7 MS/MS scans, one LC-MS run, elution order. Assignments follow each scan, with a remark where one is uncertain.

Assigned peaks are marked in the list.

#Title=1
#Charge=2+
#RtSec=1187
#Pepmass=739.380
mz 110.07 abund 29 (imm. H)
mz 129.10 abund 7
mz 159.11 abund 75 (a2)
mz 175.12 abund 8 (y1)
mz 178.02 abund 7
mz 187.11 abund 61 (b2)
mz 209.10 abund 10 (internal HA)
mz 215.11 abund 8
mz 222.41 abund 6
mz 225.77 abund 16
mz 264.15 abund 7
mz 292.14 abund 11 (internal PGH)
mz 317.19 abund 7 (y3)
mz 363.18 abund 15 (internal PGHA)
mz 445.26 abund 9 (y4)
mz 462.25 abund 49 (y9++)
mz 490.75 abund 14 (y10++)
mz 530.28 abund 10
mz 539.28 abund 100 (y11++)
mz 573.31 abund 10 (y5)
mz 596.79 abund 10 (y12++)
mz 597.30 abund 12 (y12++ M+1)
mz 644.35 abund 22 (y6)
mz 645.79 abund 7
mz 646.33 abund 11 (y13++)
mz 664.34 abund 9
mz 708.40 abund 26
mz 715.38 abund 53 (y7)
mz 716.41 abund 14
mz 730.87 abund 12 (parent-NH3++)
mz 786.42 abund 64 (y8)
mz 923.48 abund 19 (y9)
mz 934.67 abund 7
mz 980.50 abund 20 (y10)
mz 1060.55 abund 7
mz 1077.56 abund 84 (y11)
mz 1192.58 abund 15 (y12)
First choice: SVVDPGHAAAQQAAR
ID confidence: almost certain, 99%

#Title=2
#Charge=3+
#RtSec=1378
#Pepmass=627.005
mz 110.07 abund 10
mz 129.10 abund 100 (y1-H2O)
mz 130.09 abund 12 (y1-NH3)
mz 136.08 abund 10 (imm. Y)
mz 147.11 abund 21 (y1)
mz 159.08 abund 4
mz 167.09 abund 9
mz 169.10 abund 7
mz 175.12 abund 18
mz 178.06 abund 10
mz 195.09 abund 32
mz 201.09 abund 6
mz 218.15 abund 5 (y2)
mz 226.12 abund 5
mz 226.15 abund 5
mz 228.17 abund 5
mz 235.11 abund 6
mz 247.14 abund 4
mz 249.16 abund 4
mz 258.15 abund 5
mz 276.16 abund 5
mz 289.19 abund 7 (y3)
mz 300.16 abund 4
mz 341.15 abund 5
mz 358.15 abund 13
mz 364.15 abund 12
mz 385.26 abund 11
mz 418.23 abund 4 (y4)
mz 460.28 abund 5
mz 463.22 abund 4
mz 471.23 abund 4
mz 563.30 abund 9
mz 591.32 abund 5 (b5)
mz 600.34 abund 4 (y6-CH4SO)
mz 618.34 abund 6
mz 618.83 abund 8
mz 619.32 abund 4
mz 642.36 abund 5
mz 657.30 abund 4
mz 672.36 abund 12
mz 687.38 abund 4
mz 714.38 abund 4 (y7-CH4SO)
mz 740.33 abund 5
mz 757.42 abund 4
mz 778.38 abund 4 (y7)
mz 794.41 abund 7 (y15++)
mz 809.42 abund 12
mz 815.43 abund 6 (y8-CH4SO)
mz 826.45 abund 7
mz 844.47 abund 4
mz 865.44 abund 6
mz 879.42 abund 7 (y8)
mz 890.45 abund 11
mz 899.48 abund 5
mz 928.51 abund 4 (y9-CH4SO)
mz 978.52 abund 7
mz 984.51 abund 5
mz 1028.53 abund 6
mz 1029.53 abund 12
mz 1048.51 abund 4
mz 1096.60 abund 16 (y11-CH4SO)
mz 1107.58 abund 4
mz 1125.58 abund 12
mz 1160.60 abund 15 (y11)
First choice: KYAEVKPALTNM(ox)VEAAK
ID confidence: almost certain, 99%

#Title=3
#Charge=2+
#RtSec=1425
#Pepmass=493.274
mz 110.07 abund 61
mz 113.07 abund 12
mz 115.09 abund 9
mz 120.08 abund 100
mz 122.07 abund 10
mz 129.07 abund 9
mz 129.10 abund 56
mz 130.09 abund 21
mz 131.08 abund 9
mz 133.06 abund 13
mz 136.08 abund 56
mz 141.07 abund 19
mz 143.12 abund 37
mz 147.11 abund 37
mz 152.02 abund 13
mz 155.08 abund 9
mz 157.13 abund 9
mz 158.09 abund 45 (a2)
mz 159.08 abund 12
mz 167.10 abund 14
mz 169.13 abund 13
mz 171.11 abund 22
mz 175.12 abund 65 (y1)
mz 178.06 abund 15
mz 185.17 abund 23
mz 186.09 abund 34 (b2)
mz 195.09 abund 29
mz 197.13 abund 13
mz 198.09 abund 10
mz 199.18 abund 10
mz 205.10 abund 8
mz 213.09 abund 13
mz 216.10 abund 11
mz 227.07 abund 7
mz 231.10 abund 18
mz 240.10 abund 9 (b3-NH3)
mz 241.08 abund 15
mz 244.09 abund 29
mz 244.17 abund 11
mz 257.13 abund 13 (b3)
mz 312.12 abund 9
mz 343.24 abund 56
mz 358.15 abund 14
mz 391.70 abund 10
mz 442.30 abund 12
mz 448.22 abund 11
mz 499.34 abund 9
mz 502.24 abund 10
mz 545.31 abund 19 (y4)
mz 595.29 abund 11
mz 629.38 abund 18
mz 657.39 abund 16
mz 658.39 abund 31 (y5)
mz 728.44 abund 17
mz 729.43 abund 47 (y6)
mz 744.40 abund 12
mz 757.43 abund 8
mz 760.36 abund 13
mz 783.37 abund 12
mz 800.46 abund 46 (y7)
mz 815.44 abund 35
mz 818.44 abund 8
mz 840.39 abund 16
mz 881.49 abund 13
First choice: NAAALEQIR
ID confidence: almost certain, 99%

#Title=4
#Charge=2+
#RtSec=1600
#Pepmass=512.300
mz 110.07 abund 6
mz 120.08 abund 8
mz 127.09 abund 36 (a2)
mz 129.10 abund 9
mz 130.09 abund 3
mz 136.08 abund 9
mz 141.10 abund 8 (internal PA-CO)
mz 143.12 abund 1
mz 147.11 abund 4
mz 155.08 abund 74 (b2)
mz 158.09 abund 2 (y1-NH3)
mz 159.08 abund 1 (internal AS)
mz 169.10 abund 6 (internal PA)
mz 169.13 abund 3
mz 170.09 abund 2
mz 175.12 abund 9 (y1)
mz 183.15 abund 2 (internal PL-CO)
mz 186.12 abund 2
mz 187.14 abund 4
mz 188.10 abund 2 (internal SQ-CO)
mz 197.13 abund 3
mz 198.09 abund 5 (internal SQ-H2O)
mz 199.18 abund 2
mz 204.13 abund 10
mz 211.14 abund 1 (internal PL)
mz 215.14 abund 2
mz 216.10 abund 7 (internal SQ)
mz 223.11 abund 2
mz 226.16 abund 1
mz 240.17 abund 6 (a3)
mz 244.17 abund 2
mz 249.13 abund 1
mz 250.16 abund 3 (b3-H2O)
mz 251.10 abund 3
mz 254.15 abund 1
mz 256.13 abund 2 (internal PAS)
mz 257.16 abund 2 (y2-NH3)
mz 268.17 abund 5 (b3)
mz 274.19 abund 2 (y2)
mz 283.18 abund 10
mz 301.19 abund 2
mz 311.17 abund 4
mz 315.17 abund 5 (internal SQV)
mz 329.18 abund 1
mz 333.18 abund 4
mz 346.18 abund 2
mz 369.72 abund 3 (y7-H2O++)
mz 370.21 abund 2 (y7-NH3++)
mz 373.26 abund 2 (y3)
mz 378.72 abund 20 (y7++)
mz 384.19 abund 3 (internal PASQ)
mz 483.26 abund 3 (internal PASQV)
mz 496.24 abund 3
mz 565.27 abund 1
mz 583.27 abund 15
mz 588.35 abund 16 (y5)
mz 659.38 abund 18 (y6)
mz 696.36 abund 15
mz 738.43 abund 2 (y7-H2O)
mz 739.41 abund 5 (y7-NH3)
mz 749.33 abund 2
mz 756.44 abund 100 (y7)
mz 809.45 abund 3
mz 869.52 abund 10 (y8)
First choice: GPLPASQVVR
ID confidence: almost certain, 99%

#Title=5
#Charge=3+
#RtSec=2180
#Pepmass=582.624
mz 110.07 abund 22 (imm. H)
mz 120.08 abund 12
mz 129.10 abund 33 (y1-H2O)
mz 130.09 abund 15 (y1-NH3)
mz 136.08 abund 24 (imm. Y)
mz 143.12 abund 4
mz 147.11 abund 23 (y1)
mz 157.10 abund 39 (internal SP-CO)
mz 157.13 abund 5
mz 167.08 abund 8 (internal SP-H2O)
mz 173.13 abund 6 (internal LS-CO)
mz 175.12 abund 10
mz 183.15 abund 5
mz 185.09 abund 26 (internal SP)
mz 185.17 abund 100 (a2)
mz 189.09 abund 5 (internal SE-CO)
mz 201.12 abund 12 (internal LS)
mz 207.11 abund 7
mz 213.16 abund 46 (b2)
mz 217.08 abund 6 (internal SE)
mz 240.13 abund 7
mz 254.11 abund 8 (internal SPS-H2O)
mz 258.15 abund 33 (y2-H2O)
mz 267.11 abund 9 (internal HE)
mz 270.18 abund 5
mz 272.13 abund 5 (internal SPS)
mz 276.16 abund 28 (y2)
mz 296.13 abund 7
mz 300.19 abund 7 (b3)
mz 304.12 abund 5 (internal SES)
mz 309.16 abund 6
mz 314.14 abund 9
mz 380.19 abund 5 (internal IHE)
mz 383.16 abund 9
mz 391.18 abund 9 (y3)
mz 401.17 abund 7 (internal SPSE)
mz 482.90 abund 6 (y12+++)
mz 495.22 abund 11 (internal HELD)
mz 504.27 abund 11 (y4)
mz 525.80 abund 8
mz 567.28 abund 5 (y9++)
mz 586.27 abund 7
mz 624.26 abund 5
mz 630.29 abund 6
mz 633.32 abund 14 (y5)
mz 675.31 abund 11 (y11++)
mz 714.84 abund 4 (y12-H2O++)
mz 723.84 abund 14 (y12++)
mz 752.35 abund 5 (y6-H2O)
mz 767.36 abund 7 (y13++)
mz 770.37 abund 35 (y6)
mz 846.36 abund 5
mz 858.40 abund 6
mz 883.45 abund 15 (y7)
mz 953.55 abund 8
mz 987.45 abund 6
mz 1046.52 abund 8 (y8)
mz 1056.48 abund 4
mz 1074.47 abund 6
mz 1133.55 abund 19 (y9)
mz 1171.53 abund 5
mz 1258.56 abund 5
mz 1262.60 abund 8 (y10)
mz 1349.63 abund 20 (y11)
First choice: VLSPSESYIHELDEK
ID confidence: almost certain, 99%

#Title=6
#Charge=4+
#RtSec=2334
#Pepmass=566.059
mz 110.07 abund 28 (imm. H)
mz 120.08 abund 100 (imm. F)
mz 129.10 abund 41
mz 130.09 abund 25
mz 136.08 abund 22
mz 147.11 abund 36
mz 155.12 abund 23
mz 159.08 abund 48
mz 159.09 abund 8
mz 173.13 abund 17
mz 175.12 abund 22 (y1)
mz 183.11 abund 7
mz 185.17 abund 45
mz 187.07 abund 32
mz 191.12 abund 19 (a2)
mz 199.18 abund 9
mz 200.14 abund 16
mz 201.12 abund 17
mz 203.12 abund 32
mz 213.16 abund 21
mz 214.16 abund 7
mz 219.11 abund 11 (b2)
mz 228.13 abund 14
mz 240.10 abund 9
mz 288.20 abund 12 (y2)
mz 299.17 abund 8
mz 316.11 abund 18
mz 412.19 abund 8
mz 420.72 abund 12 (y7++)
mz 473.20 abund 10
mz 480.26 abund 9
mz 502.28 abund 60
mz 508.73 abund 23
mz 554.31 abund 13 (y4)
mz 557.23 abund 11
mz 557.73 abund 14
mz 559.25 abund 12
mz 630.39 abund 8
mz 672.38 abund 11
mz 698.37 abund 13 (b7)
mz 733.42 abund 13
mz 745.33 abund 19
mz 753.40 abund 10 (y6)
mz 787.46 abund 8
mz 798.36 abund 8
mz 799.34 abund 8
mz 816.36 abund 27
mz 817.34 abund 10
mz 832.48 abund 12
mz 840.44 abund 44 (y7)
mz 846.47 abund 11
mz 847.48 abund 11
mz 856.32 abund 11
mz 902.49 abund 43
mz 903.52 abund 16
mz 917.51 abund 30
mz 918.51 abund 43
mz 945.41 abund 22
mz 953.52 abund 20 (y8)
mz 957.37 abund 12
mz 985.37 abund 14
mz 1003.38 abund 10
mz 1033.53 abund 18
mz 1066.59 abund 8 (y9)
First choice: FAATHVALQQQLISAQHELR
ID confidence: highly likely, 90%

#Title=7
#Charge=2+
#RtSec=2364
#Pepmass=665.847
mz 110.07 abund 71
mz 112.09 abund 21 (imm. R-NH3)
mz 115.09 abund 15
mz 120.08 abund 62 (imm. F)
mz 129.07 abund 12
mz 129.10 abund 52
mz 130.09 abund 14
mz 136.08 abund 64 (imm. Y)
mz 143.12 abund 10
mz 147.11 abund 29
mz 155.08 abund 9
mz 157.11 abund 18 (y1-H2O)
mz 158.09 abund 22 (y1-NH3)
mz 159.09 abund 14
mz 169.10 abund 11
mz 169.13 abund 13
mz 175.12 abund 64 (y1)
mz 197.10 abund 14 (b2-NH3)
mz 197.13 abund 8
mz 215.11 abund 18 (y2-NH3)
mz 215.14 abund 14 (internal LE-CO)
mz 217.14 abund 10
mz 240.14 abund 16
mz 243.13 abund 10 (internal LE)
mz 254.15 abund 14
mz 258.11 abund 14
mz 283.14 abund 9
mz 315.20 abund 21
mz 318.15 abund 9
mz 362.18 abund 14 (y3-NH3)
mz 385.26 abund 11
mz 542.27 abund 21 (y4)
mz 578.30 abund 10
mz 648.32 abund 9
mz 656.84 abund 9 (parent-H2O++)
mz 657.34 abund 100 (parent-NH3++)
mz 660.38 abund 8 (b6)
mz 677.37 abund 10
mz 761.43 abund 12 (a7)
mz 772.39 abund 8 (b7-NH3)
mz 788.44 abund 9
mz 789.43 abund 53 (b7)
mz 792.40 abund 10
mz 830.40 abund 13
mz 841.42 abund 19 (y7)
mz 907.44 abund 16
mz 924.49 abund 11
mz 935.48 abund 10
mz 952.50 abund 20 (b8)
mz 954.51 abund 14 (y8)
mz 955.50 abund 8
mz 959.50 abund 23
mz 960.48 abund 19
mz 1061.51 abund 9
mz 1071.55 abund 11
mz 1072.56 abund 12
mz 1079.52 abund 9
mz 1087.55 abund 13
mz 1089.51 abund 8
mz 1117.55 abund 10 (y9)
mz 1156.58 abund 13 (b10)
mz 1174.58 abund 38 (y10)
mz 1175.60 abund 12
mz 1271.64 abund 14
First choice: RGYIGLEYFGR
ID confidence: more likely than not, 65%
Also possible: RGYIGIEYFGR (less likely, 35%)

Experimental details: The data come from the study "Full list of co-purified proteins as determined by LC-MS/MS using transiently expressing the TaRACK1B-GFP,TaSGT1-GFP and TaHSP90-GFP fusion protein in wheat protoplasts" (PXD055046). The material is from Triticum aestivum. GFP-tagged wheat proteins TaRACK1B, TaSGT1 and TaHSP90 were transiently expressed in wheat protoplasts and immunoprecipitated to identify their co-purifying interacting proteins by LC-MS/MS. Each run holds the pull-down of one bait protein. Conditions of this sample: material: protoplasts; genotype: transient expression of TaSGT1-GFP; treatment: bait TaSGT1-GFP; time: 16 h after transfection; extract: immunoprecipitation eluate. The proteins had been digested by trypsin. The experiment used HCD for fragmentation.